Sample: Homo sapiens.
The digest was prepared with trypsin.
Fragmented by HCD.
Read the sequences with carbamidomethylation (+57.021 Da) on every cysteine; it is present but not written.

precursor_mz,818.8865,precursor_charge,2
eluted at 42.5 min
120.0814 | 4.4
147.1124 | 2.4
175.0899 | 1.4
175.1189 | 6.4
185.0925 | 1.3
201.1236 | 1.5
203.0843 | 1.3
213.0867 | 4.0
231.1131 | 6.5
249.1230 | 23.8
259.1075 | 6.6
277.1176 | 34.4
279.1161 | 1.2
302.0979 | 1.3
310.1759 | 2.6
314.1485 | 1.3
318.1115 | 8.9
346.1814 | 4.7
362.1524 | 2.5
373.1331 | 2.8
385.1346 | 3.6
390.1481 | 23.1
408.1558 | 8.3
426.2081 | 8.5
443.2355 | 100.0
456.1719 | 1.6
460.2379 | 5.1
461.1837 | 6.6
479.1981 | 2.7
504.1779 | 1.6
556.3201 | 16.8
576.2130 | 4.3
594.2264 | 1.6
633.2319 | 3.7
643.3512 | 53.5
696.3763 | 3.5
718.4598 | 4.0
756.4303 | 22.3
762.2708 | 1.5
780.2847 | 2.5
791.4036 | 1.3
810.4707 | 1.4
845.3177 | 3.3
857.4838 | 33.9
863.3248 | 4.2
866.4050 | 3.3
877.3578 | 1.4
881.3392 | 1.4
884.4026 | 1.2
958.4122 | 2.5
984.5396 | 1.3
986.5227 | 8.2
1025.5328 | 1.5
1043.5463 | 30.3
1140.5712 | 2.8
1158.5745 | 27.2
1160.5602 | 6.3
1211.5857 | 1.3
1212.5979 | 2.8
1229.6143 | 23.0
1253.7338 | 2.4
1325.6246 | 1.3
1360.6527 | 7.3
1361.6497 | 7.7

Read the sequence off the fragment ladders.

The precursor ion (m/z 818.8865, charge 2+) has a neutral mass of 1635.758 Da.

In the y series, reading runs from the C-terminus and begins at water plus a proton (19.018):
y1 175.1189: +156.1011 = R
y3 346.1814: +171.0625 = possibly G + N
y4 443.2355: +97.0541 = P
y5 556.3201: +113.0846 = L/I
y6 643.3512: +87.0311 = S
y7 756.4303: +113.0791 = L/I
y8 857.4838: +101.0535 = T
y9 986.5227: +129.0389 = E
y10 1043.5463: +57.0236 = G
y11 1158.5745: +115.0282 = D
y12 1229.6143: +71.0398 = A
y13 1360.6527: +131.0384 = M
Subtract the last y ion from the whole peptide (MH+): 276.11 = possibly E + F

Stepping through the b ions from the N-terminus, beginning from a proton (1.007):
b2 277.1176: +276.1103 = possibly E + F
b3 408.1558: +131.0382 = M
b4 479.1981: +71.0423 = A
b5 594.2264: +115.0283 = D
b7 780.2847: +186.0583 = possibly A + D, or E + G
b8 881.3392: +101.0545 = T

Reading, N- to C-terminus: {276.1103}MADGETLSLP{171.0625}R (unresolved stretches are given as masses). Mass does not tell L from I, so L stands for either.

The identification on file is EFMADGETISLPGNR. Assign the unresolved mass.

276.1103 Da is EF, whose residues add up to 276.111.
171.0625 Da is GN, whose residues add up to 171.064.
The peptide's calculated mass is 1635.756 Da.

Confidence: secure, 99%
Peak labels:
m/z 120.0814: imm. F
m/z 175.0899: int. MA-CO
m/z 175.1189: y1
m/z 201.1236: int. IS
m/z 203.0843: int. MA
m/z 249.1230: a2
m/z 259.1075: b2-H2O
m/z 277.1176: b2
m/z 279.1161: int. FM
m/z 302.0979: int. DGE
m/z 318.1115: int. MAD
m/z 346.1814: y3
m/z 373.1331: int. ADGE
m/z 390.1481: b3-H2O
m/z 408.1558: b3
m/z 426.2081: y4-NH3
m/z 443.2355: y4
m/z 461.1837: b4-H2O
m/z 479.1981: b4
m/z 556.3201: y5
m/z 576.2130: b5-H2O
m/z 594.2264: b5
m/z 633.2319: b6-H2O
m/z 643.3512: y6
m/z 756.4303: y7
m/z 762.2708: b7-H2O
m/z 780.2847: b7
m/z 857.4838: y8
m/z 863.3248: b8-H2O
m/z 881.3392: b8
m/z 986.5227: y9
m/z 1025.5328: y10-H2O
m/z 1043.5463: y10
m/z 1140.5712: y11-H2O
m/z 1158.5745: y11
m/z 1229.6143: y12
m/z 1360.6527: y13
m/z 1361.6497: y13 iso1